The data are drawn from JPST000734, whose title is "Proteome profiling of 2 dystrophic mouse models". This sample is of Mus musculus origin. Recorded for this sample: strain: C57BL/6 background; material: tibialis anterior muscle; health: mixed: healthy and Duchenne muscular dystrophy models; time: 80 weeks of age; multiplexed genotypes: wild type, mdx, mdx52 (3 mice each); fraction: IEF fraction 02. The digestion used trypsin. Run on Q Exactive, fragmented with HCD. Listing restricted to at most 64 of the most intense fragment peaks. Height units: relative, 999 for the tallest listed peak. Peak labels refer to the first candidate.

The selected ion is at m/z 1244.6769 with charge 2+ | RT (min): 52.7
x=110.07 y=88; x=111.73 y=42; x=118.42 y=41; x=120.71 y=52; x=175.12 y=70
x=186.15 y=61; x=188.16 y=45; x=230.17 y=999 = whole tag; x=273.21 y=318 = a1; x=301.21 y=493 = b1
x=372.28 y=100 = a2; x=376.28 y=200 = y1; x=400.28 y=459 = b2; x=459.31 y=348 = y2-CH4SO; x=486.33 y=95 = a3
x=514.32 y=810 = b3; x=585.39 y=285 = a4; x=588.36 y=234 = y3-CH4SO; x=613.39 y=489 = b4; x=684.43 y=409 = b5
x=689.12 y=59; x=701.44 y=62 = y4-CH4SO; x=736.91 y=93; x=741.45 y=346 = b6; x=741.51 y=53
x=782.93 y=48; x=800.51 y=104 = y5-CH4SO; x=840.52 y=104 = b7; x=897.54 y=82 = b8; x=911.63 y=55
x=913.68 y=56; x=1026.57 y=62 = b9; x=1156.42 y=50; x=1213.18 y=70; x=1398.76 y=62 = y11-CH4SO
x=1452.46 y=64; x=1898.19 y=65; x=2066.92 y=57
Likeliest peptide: (+229.16)-AVNVAGVGEPGEVTDVIEM(+15.99)K(+229.16) [98%]
PTMs: a TMT 6/10/11-plex tag on the N-terminus, oxidation on M19 and a TMT 6/10/11-plex tag on K20
Error: +3.9 ppm
Explained intensity: 85%
Cleavages seen: 10 of 19
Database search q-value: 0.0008
Source protein: Titin (Ttn, A2ASS6)
Residues: 18286-18305
Species: Mus musculus
Order not shown by the fragments: P10-M19